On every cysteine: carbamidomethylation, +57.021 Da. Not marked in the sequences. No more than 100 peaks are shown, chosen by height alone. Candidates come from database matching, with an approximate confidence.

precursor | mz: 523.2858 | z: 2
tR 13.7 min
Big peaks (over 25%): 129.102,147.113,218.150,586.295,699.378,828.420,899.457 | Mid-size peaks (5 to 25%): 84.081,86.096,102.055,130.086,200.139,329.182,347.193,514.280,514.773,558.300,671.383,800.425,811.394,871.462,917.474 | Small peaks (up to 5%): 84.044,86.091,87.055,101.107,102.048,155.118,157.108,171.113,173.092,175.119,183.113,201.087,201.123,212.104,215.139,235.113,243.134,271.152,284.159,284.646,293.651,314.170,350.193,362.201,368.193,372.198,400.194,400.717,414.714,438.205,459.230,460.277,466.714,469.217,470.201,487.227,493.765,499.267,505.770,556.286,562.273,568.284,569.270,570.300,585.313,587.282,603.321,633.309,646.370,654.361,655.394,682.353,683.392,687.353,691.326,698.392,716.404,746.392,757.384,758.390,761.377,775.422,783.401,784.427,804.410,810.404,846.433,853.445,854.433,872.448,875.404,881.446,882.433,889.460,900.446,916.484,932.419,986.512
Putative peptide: RNESVLEAK, probability 0.99
Mods: none; Calculated monoisotopic mass: 1044.5564 Da; Protein match: Transmembrane protein (TGME49_258870, S8F787); Taxon: Toxoplasma gondii; Measured neutral mass: 1044.557 Da; Stretches of unproven order: none
Fragment annotation:
* 828.420 = b7
* 218.150 = y2
* 699.378 = b6
* 586.295 = b5
* 899.457 = b8
* 147.113 = y1
* 129.102 = y1-H2O
* 800.425 = a7
* 130.086 = y1-NH3
* 84.081 = imm K-NH3
* 871.462 = a8
* 671.383 = a6
* 86.096 = imm L/I
* 329.182 = y3-H2O
* 102.055 = imm E
* 514.773 = parent-NH3(2+)
* 558.300 = a5
* 200.139 = y2-H2O
* 811.394 = b7-NH3
* 347.193 = y3
* 514.280 = parent-H2O(2+)
* 487.227 = b4
* 243.134 = internal LE
* 460.277 = y4
* 400.194 = b3
* 350.193 = b6(2+)
* 84.044 = imm E-H2O
* 682.353 = b6-NH3
* 889.460 = y8
* 569.270 = b5-NH3
* 414.714 = b7(2+)
* 201.123 = y2-NH3
* 101.107 = imm K
* 882.433 = b8-NH3
* 284.646 = b5-H2O(2+)
* 568.284 = b5-H2O
* 271.152 = b2
* 293.651 = b5(2+)
* 173.092 = internal EA-CO
* 810.404 = b7-H2O
* 758.390 = y7-NH3
* 372.198 = a3
* 469.217 = b4-H2O
* 470.201 = b4-NH3
* 459.230 = a4
* 215.139 = internal LE-CO
* 775.422 = y7
* 881.446 = b8-H2O
* 314.170 = internal LEA
* 235.113 = b4-H2O(2+)
* 201.087 = internal EA
* 87.055 = imm N

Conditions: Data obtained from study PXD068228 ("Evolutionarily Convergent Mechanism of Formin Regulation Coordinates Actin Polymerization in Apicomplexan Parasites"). The material is from Toxoplasma gondii ME49. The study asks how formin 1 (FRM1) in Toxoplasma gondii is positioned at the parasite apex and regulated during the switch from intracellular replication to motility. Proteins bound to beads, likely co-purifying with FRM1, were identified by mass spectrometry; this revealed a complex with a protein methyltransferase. Experimental condition: strain: ME49; extract: in-gel tryptic digest. The proteins were cleaved with trypsin. Data were collected on Orbitrap Eclipse.